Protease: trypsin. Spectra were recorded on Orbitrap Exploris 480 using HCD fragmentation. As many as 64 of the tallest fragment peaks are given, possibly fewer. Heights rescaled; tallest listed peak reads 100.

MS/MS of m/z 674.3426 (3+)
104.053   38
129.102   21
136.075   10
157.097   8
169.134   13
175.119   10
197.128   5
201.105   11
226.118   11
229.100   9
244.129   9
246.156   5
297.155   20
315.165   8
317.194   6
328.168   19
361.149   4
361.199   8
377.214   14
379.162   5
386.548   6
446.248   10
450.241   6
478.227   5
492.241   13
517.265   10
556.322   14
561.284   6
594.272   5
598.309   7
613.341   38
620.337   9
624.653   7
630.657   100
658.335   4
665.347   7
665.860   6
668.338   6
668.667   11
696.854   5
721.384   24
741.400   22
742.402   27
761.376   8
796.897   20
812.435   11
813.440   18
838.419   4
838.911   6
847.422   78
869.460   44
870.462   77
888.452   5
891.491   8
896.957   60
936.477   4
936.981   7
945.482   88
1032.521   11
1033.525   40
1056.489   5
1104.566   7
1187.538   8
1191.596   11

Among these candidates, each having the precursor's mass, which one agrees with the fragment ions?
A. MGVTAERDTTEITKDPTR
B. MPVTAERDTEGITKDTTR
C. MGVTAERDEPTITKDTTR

MPVTAERDTEGITKDTTR, choice B. Matched b and y ions by option: 2 for A, 18 for B and 9 for C.

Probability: 0.90
Assignments: 104.053 [imm(M)]; 169.134 [internal PV-28]; 175.119 [y1]; 197.128 [internal PV]; 201.105 [a2]; 229.100 [b2]; 328.168 [b3]; 361.199 [y6^2+]; 377.214 [y3]; 446.248 [y8^2+]; 492.241 [y4]; 594.272 [b11^2+]; 598.309 [y16^3+]; 620.337 [y5]; 630.657 [y17^3+]; 668.338 [prec-18^3+]; 668.667 [prec-17^3+]; 696.854 [y12^2+]; 721.384 [y6]; 761.376 [y13^2+]; 796.897 [y14^2+]; 838.419 [y15-18^2+]; 838.911 [y15-17^2+]; 847.422 [y15^2+]; 891.491 [y8]; 896.957 [y16^2+]; 936.477 [y17-18^2+]; 936.981 [y17-18^2+ M+1]; 945.482 [y17^2+]; 1187.538 [b11]
Likely also present: GVSAYGAQGPAAAAR (2+), giving 157.097 [b2]; 244.129 [b3]; 246.156 [y2]; 315.165 [b4]; 317.194 [y3]; 478.227 [b5]; 556.322 [y6]; 613.341 [y7]; 741.400 [y8]; 812.435 [y9]; 869.460 [y10]; 1032.521 [y11]